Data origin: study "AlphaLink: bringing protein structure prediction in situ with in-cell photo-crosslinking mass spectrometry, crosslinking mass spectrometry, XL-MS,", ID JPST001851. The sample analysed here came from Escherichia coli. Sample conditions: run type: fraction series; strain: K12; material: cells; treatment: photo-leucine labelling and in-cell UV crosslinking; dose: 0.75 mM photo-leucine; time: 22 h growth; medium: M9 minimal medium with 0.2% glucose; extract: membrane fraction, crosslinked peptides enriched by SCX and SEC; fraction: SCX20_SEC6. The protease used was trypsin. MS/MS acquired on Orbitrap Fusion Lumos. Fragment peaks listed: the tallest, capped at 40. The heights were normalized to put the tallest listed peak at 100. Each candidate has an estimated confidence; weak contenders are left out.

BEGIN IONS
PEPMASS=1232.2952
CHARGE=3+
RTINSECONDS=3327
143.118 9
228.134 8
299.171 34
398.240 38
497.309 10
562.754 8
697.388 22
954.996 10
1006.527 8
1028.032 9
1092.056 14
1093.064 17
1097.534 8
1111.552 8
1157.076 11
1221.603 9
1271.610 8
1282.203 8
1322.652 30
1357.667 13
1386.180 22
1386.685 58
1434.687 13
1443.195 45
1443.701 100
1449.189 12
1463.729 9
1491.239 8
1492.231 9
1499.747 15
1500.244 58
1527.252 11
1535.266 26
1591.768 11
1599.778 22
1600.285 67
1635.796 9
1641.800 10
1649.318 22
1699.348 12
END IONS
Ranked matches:
  GIQVVEAINGATTEEGAFVQGNRLQAGAFNYSLNR - good
Elemental formula: C160H252N48O53; Precursor error: +3.7 ppm; Matched intensity: 69%; Bonds covered: 11 of 34; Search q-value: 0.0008; Organism: Escherichia coli; Observed mass: 3693.864 Da; Order not shown by the fragments: G1-Q3, A11-T12, T13-E15, G16-A17, F18-R35
Peaks accounted for:
y27++ isotope: 1443.701
y30++ isotope: 1600.285
y26++ isotope: 1386.685
y27++: 1443.195
b4: 398.240
b3: 299.171
y29++: 1535.266
y31++: 1649.318
y30++: 1599.778
y26++: 1386.180
b7: 697.388
y28++: 1499.747
y20++: 1092.056
y25++: 1357.667
y27-NH3++: 1434.687
b5: 497.309
y18++: 1028.032
a2: 143.118
y28-NH3++: 1491.239
y23++: 1271.610
int QV: 228.134